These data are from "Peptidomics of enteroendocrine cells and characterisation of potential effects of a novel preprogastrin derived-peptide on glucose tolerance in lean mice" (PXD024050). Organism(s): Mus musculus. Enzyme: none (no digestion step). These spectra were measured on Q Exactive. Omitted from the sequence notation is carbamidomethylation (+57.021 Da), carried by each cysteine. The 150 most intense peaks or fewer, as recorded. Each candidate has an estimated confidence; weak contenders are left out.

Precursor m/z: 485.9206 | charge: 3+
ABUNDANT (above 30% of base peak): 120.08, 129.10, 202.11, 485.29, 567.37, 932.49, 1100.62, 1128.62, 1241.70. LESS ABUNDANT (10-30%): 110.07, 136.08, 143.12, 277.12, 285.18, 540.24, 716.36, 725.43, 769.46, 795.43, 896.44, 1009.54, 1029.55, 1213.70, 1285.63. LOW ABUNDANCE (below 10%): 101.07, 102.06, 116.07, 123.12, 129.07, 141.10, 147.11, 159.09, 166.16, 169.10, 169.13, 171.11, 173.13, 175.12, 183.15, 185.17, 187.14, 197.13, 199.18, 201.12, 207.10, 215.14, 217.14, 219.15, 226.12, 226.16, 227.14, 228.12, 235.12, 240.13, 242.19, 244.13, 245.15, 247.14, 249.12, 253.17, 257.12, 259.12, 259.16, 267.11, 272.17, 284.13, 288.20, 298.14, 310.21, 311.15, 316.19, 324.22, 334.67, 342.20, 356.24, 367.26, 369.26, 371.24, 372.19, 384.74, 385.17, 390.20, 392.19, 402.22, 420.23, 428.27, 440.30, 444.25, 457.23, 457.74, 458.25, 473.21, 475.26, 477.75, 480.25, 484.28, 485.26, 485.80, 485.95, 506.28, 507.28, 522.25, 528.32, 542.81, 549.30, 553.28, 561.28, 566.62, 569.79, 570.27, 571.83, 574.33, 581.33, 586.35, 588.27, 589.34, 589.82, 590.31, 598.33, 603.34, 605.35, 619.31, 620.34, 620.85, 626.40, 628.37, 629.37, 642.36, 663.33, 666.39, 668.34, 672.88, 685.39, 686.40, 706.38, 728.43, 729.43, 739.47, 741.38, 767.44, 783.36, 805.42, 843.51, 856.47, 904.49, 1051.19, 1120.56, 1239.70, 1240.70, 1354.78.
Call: AVFEILDKPGETH
ID confidence: 0.99
Modified residues: none | Theoretical neutral mass: 1454.7405 Da | Precursor error: -0.4 ppm | Explained intensity: 17% | Bonds covered: 8 of 12 | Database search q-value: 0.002 | Taxon: Mus musculus | Residues the ladder does not order: A1-V2, P9-E11, T12-H13
Assigned peaks: y2 +TH (257.12) | y2^2 (129.07) | y5 +PGE (540.24) | y6 +K (668.34) | y6^2 (334.67) | y7 +D (783.36) | y7^2 (392.19) | y8 +L (896.44) | y9 +I (1009.54) | y10^2 +E (569.79) | y11 +F (1285.63) | b2 +AV (171.11) | y10-18 (1120.56) | y10-17^2 (561.28) | a2 (143.12) | prec-17^3 (480.25) | imm E (102.06) | imm H (110.07) | imm F (120.08)